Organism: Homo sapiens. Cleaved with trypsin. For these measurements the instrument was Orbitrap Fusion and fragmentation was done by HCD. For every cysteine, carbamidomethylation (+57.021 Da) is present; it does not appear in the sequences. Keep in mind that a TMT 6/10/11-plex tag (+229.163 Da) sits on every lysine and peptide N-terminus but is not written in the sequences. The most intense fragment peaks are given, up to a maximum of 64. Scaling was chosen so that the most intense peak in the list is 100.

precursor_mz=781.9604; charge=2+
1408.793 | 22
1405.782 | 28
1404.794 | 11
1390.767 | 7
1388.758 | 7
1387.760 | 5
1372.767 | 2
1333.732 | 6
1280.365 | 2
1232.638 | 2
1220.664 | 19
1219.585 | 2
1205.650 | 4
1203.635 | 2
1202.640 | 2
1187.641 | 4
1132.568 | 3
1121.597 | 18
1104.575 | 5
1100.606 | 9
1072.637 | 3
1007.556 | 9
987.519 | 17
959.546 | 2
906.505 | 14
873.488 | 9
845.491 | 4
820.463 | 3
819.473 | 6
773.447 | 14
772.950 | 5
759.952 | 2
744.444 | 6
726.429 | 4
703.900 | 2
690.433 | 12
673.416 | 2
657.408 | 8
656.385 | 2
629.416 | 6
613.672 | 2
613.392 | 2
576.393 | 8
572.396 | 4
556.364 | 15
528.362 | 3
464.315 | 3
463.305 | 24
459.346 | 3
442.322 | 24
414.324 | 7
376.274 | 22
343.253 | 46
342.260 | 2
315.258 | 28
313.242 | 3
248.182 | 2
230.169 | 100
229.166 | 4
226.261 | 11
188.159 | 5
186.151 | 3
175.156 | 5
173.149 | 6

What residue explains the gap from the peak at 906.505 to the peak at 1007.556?
Spacing 101.051 -> threonine (T), residue mass 101.048.

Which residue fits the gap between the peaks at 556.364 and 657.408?
The gap amounts to 101.044; the matching residue is threonine (T) at residue mass 101.048.

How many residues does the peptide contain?
Number of residues: 10.

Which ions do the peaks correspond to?
230.169 = tag ion, 343.253 = b1, 315.258 = a1, 463.305 = y2, 442.322 = b2, 376.274 = y1, 1220.664 = y9, 1121.597 = y8, 987.519 = b7, 556.364 = b3, 773.447 = p-NH3++, 906.505 = y6, 690.433 = y4, 1100.606 = b8, 1007.556 = y7, 873.488 = b6, 576.393 = y3, 657.408 = b4, 414.324 = a2, 629.416 = a4, 744.444 = b5, 819.473 = y5, 772.950 = p-H2O++, 1104.575 = y8-NH3, 1187.641 = b9, 845.491 = a6, 726.429 = b5-H2O, 528.362 = a3, 1203.635 = y9-NH3

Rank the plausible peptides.
1) LVNTSENLSK (0.99)